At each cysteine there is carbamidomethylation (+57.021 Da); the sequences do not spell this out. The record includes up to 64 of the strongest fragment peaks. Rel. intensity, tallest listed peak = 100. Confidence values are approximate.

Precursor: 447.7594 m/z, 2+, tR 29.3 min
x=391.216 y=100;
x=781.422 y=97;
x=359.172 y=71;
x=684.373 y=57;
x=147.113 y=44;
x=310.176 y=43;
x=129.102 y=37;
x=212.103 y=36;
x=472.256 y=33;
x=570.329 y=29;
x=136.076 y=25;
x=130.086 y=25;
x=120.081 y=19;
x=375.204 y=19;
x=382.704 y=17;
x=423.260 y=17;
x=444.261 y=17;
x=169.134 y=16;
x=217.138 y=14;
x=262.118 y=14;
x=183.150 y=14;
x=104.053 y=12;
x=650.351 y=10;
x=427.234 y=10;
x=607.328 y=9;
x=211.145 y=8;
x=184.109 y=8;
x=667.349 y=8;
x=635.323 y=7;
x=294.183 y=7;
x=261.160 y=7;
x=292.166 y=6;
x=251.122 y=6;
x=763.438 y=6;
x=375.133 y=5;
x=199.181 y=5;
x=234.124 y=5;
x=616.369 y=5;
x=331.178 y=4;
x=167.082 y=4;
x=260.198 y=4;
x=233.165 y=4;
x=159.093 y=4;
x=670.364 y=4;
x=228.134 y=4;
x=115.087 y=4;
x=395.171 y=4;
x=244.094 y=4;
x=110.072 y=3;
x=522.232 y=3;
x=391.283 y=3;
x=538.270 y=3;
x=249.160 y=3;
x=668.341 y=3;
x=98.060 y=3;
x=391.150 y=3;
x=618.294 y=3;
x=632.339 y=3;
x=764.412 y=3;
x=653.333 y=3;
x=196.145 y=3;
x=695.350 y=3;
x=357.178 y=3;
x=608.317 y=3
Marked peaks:
| m/z | ion |
|---|---|
| 120.08 | immonium F |
| 129.10 | y1-H2O |
| 130.09 | y1-NH3 |
| 136.08 | immonium Y |
| 147.11 | y1 |
| 183.15 | a2 |
| 184.11 | internal PN-CO |
| 211.15 | b2 |
| 212.10 | internal PN |
| 233.17 | internal FI-CO |
| 234.12 | internal NF-CO |
| 261.16 | internal FI |
| 262.12 | internal NF |
| 292.17 | y2-H2O |
| 310.18 | y2 |
| 359.17 | internal PNF |
| 375.20 | internal NFI |
| 382.70 | y6-NH3++ |
| 391.22 | y6++ |
| 423.26 | y3 |
| 444.26 | a4 |
| 472.26 | b4 |
| 538.27 | internal NFIY |
| 570.33 | y4 |
| 635.32 | internal PNFIY |
| 667.35 | y5-NH3 |
| 684.37 | y5 |
| 781.42 | y6 |
Candidates, best first:
- LPNFIYK	almost certain, 99%
Error: +3.5 ppm
Backbone bonds with an ion: 6 of 6
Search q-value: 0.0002
Neutral mass: 893.504 Da
Residues the ladder does not order: none

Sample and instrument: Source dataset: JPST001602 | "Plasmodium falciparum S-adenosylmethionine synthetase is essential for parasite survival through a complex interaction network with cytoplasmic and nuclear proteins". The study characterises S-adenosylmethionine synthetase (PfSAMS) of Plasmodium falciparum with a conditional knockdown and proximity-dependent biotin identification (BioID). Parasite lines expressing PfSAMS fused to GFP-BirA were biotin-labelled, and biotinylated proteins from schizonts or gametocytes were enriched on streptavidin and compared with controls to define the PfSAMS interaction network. The sample: organism: Plasmodium falciparum; strain: NF54; extract: streptavidin pull-down of biotinylated proteins; method: nanoLC-MS/MS Orbitrap Exploris 480 DDA positive mode. Protein digestion was performed with trypsin. Acquired with HCD fragmentation.